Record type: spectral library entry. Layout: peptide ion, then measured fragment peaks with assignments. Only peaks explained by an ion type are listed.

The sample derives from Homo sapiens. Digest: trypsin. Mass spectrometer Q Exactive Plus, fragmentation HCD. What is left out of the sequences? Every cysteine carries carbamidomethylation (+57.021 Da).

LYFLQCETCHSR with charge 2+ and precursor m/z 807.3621
101.071 (rel. 84) Q immonium
110.072 (rel. 29) H immonium
120.081 (rel. 503) F immonium
136.076 (rel. 605) Y immonium
175.119 (rel. 170) y1
233.165 (rel. 153) internal-FL-CO
242.150 (rel. 139) internal-LQ
249.159 (rel. 830) a2
261.159 (rel. 109) internal-FL
262.151 (rel. 196) y2
277.154 (rel. 999) b2
283.144 (rel. 85) internal-YF-CO
311.137 (rel. 125) internal-YF
389.219 (rel. 39) internal-FLQ
399.209 (rel. 115) y3
424.222 (rel. 468) b3
475.187 (rel. 24) y7++
509.312 (rel. 27) a4
530.208 (rel. 131) y8-H2O++
537.307 (rel. 27) b4
539.210 (rel. 43) y8++
552.281 (rel. 28) internal-YFLQ
559.240 (rel. 129) y4
595.758 (rel. 144) y9++
660.288 (rel. 283) y5
660.776 (rel. 28) y10-NH3++
669.287 (rel. 263) y10++
750.819 (rel. 86) y11++
789.323 (rel. 187) y6
949.360 (rel. 707) y7
1059.410 (rel. 127) y8-H2O
1060.390 (rel. 199) y8-NH3
1077.417 (rel. 656) y8
1190.505 (rel. 390) y9
1320.543 (rel. 27) y10-NH3
1337.569 (rel. 289) y10
Conf.: 0.99

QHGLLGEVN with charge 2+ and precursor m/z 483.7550
102.056 (rel. 117) E immonium
110.072 (rel. 99) H immonium
133.061 (rel. 999) y1
215.103 (rel. 67) y2-NH3
232.130 (rel. 101) y2
248.115 (rel. 75) b2-H2O
249.099 (rel. 85) b2-NH3
266.125 (rel. 58) b2
306.120 (rel. 87) b3-NH3
323.147 (rel. 72) b3
419.202 (rel. 146) b4-NH3
436.232 (rel. 61) b4
532.290 (rel. 67) b5-NH3
549.317 (rel. 57) b5
589.312 (rel. 64) b6-NH3
606.336 (rel. 76) b6
717.371 (rel. 172) b7-H2O
718.354 (rel. 107) b7-NH3
735.379 (rel. 209) b7
834.441 (rel. 69) b8
Conf.: 0.99

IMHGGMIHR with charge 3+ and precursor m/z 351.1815
104.053 (rel. 174) M immonium
110.072 (rel. 999) H immonium
112.087 (rel. 73) R-NH3 immonium
156.593 (rel. 21) y2++
157.110 (rel. 18) y1-H2O
158.092 (rel. 62) y1-NH3
175.119 (rel. 538) y1
195.088 (rel. 148) internal-HG
217.137 (rel. 237) a2
241.112 (rel. 57) internal-MH-CO
246.090 (rel. 19) internal-GGM
252.109 (rel. 79) internal-HGG
269.105 (rel. 200) internal-MH
269.806 (rel. 150) y7+++
278.655 (rel. 21) y4++
294.167 (rel. 28) y2-H2O
295.152 (rel. 73) y2-NH3
312.178 (rel. 353) y2
313.487 (rel. 19) y8+++
335.676 (rel. 66) y6++
383.148 (rel. 83) internal-MHGG
395.697 (rel. 21) y7-NH3++
404.206 (rel. 486) y7++
425.262 (rel. 155) y3
468.237 (rel. 32) a5
469.725 (rel. 64) y8++
496.234 (rel. 106) b5
556.298 (rel. 23) y4
613.324 (rel. 88) y5
627.272 (rel. 25) b6
653.317 (rel. 68) y6-NH3
670.345 (rel. 711) y6
807.404 (rel. 23) y7
Conf.: 0.99